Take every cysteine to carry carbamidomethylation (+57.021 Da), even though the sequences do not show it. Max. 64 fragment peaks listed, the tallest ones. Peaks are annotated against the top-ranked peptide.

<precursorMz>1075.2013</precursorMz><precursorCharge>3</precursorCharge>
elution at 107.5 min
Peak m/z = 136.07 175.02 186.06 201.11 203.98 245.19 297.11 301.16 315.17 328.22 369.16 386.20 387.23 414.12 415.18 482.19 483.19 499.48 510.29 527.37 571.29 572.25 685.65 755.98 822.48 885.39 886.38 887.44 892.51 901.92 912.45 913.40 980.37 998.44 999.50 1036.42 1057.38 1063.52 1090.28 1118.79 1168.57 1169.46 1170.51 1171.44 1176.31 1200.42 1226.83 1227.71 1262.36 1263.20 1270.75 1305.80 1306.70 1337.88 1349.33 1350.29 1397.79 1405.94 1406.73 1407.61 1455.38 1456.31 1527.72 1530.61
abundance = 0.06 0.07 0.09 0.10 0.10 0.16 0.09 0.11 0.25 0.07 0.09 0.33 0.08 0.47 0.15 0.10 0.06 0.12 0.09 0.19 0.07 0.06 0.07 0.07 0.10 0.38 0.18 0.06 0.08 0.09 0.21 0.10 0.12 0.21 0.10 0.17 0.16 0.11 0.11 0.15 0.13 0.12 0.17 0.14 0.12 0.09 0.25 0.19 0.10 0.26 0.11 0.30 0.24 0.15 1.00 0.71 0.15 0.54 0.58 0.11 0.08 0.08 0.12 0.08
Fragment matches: imm. Y (136.07) | y1 (175.02) | b2 (201.11) | b3-H2O (297.11) | b3 (315.17) | a4 (386.20) | b4 (414.12) | b4 M+1 (415.18) | b5-NH3 (510.29) | b5 (527.37) | y7 (885.39) | y7 M+1 (886.38) | y8-H2O (980.37) | y8 (998.44) | y8 M+1 (999.50) | b20²⁺ (1057.38) | y19²⁺ (1118.79) | y10 (1168.57) | y10 M+1 (1169.46) | b22²⁺ (1170.51) | y20²⁺ (1176.31) | y21²⁺ (1226.83) | b24²⁺ or y22²⁺ (1262.36) | y23²⁺ (1305.80) | y24²⁺ (1349.33) | y25²⁺ (1405.94) | y26²⁺ (1455.38) | y13 (1527.72)
Assignment: LSNVISSATDTEEVHIMLDGLLPSDTYFR, probability 99%
Mods: none
Elemental formula: C141H223N35O49S
Calculated monoisotopic mass: 3222.5755 Da
Precursor mass error: +2.0 ppm
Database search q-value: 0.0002
Protein: Calcium-independent phospholipase A2-gamma (Pnpla8, Q8K1N1)
Taxon: Mus musculus
Observed mass: 3222.582 Da
Order not fixed by the main ion series: L1-S2, S7-A8, T11-I16, M17-D19, P23-F28

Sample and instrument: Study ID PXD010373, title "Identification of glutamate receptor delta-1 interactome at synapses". The sample derives from Mus musculus. Sample conditions: strain: Swiss; material: brain synaptic membrane fraction; time: postnatal day 15; extract: immunoprecipitation, on-bead tryptic digest. Proteins were subjected to digestion with trypsin. Run on Orbitrap Fusion Lumos, fragmented with HCD. Low-resolution MS/MS; allow 0.5 m/z on fragment masses.